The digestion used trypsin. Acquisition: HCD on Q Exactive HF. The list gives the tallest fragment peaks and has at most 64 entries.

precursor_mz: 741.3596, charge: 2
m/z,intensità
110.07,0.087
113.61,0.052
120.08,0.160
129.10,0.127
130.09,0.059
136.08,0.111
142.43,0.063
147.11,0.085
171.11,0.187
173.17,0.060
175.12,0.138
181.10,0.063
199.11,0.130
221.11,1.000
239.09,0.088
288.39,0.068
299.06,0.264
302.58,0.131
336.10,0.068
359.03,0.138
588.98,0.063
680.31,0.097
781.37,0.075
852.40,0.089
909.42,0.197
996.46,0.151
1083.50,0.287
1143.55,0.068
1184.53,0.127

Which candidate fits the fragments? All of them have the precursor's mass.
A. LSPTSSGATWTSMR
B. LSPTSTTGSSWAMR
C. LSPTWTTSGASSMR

LSPTSSGATWTSMR, choice A.

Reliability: 99%
Peak identities:
y1 175.12
y5 680.31
y6 781.37
y7 852.40
y8 909.42
y9 996.46
y10 1083.50
y11 1184.53